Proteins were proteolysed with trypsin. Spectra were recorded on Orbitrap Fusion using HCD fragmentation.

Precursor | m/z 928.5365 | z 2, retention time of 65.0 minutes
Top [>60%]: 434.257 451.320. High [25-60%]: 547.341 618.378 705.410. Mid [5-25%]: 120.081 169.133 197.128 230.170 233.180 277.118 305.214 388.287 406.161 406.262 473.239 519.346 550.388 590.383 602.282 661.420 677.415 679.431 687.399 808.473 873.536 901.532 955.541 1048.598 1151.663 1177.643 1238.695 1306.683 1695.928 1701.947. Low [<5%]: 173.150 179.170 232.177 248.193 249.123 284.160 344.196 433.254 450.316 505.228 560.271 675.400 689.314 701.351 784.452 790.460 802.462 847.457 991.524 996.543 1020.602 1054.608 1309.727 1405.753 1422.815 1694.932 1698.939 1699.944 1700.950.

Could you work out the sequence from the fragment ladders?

The neutral mass calculated from the precursor m/z 928.5365 and charge 2+ is 1855.058 Da.

The y ladder begins at 19.018 (water plus a proton) and is read from the C-terminus:
y1 451.320: +432.302 = K(+304.21)
y2 550.388: +99.068 = V
y3 679.431: +129.043 = E
y4 808.473: +129.042 = E
y5 955.541: +147.068 = F
y6 1054.608: +99.067 = V
y7 1151.663: +97.055 = P
y8 1238.695: +87.032 = S
y9 1309.727: +71.032 = A
y10 1422.815: +113.088 = L/I
From the final y ion to the whole peptide (MH+): 433.25 = E with the terminal +304.21

b series read N-terminus first; origin at a proton (1.007):
b1 434.257: +433.250 = E with the terminal +304.21
b2 547.341: +113.084 = L/I
b3 618.378: +71.037 = A
b4 705.410: +87.032 = S
b5 802.462: +97.052 = P
b6 901.532: +99.070 = V
b7 1048.598: +147.066 = F
b8 1177.643: +129.045 = E
b9 1306.683: +129.040 = E
b10 1405.753: +99.070 = V
(MH+ - H2O) less the final b ion: 432.30 = K(+304.21)

The matched sequence, [TMTpro]-ELASPVFEEVK[TMTpro], has a theoretical mass of 1855.059 Da. Caveat: nothing in these steps tells L from I.

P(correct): 0.99
Peaks accounted for: imm. F at 120.081; PV-CO internal at 169.133; PV internal at 197.128; FE-CO internal at 249.123; FE internal at 277.118; SPV internal at 284.160; tag ion at 305.214; PVF internal at 344.196; FEE internal at 406.161; a1 at 406.262; b1 at 434.257; y1 at 451.320; PVFE internal at 473.239; VFEE internal at 505.228; a2 at 519.346; b2 at 547.341; y2 at 550.388; a3 at 590.383; PVFEE internal at 602.282; b3 at 618.378; y3-H2O at 661.420; a4 at 677.415; y3 at 679.431; b4-H2O at 687.399; PVFEEV internal at 701.351; b4 at 705.410; b5-H2O at 784.452; y4-H2O at 790.460; b5 at 802.462; y4 at 808.473; a6 at 873.536; b6 at 901.532; y5 at 955.541; a7 at 1020.602; b7 at 1048.598; y6 at 1054.608; y7 at 1151.663; b8 at 1177.643; y8 at 1238.695; b9 at 1306.683; y9 at 1309.727; b10 at 1405.753; y10 at 1422.815